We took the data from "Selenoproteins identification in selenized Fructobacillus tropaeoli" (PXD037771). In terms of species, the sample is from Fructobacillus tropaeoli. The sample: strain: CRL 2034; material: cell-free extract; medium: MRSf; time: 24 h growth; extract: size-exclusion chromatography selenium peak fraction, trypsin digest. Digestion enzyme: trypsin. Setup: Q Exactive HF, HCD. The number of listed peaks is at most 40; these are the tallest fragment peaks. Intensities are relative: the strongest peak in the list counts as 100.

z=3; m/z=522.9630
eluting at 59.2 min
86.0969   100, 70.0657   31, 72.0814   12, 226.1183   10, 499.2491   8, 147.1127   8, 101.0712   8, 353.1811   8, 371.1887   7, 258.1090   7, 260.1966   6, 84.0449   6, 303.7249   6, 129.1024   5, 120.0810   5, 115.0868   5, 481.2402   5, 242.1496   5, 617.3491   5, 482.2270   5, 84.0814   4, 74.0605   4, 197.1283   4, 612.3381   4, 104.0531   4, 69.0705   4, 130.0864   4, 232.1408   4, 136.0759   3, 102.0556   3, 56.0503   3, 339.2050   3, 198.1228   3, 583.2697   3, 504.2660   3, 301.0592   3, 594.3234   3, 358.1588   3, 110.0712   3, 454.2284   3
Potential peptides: {"QIQELIPQIDELK": "secure, 99%"}
Molecular formula: C70H119N17O23; Monoisotopic mass: 1565.8665 Da; From protein: Type I restriction enzyme endonuclease subunit (R53137_KAKDMLNK_01138, A0ABM9MXR0); Location: 745-757; Organism: Fructobacillus tropaeoli; Order not fixed by the main ion series: Q1-I2, Q3-E4, I6-Q8, D10-E11
Identified fragments:
86.0969   100 (immonium L/I), 70.0657   31 (immonium P), 72.0814   12 (none), 226.1183   10 (PQ internal), 499.2491   8 (b4), 147.1127   8 (y1), 101.0712   8 (a1), 353.1811   8 (b3-NH3), 371.1887   7 (none), 258.1090   7 (QE internal), 260.1966   6 (y2), 84.0449   6 (immonium E-H2O), 303.7249   6 (none), 129.1024   5 (y1-H2O), 120.0810   5 (none), 115.0868   5 (none), 481.2402   5 (b4-H2O), 242.1496   5 (b2), 617.3491   5 (y5), 482.2270   5 (b4-NH3), 84.0814   4 (immonium K-NH3), 74.0605   4 (y1++), 197.1283   4 (none), 612.3381   4 (b5), 104.0531   4 (none), 69.0705   4 (none), 130.0864   4 (y1-NH3), 232.1408   4 (none), 136.0759   3 (none), 102.0556   3 (immonium E), 56.0503   3 (none), 339.2050   3 (IPQ internal), 198.1228   3 (PQ-CO internal), 583.2697   3 (PQIDE internal), 504.2660   3 (y4), 301.0592   3 (none), 594.3234   3 (b5-H2O), 358.1588   3 (IDE internal), 110.0712   3 (none), 454.2284   3 (PQID internal)